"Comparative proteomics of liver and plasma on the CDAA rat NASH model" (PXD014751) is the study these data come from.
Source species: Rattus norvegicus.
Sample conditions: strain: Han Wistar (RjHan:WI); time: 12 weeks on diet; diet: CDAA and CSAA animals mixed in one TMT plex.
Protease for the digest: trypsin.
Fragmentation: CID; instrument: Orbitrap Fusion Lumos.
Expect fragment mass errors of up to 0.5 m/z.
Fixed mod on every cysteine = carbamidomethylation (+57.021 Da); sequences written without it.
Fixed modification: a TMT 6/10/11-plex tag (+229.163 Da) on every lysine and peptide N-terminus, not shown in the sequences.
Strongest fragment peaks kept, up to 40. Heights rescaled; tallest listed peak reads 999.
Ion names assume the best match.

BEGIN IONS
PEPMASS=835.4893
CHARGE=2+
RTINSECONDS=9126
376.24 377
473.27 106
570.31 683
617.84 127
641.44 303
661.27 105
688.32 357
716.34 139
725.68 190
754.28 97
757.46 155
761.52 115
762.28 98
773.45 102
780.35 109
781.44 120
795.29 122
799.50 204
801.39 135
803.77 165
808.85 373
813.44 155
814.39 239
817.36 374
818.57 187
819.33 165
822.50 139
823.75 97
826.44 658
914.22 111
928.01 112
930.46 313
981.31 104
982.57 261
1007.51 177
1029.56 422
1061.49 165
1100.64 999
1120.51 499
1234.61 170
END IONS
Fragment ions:
376.24  y1 +K
473.27  y2 +P
570.31  y3 +P
641.44  y4 +A
982.57  y7 +IEV
688.32  b4
801.39  b5 +I
930.46  b6 +E
1029.56  b7 +V
1100.64  b8 +A
773.45  a5
826.44  precursor-H2O++
Candidate peptides:
  TIEDIEVAPPK (99%)
Molecular formula: C70[13C]8H130N14[15N]2O23 | Mass error: -3.8 ppm | Cleavages seen: 7 of 10 | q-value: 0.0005 | Precursor neutral mass: 1668.964 Da | Stretches of unproven order: T1-D4